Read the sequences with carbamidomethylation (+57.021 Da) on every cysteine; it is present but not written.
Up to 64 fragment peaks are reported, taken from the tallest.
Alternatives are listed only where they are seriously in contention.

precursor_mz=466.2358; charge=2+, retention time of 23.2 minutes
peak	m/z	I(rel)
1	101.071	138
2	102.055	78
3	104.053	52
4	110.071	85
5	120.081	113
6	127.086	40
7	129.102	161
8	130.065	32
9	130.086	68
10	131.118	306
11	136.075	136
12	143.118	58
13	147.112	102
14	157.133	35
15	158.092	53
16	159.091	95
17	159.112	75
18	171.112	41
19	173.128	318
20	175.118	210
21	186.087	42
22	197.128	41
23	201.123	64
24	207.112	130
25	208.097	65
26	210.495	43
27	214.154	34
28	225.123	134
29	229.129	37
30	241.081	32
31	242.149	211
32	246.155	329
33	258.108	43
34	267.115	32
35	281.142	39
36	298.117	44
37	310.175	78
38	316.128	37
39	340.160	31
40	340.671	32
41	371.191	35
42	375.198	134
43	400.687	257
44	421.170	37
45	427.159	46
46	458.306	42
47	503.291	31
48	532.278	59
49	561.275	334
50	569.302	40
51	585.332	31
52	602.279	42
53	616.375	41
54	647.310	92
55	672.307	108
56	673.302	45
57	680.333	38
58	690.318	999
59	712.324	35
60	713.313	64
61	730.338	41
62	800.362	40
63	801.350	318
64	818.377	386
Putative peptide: IQEWEAR [99%]
Calculated mass: 930.4559 Da
Mass error: +1.2 ppm
Explained intensity: 59%
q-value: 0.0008
From protein: Tropomyosin-2-like (LOC116301538, A0A6P8IIC1)
Residues: 101-107
Order not fixed by the main ion series: none
What each peak is:
y1: 175.118
y2: 246.155
y3: 375.198
y4: 561.275
y4++: 281.142
y5: 690.318
y6: 818.377
b2: 242.149
b3: 371.191
y1-NH3: 158.092
y2-NH3: 229.129
y5-H2O: 672.307
y6-H2O: 800.362
y6-NH3: 801.350
y6-H2O++: 400.687
b2-NH3: 225.123
a2: 214.154
int QE: 258.108
int EW-H2O: 298.117
int EW: 316.128
immonium Q: 101.071
immonium E: 102.055
immonium W: 159.091

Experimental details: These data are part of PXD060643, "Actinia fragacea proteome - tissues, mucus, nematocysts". The sample material stems from Actinia fragacea. The digestion used trypsin. Instrument: Q Exactive HF.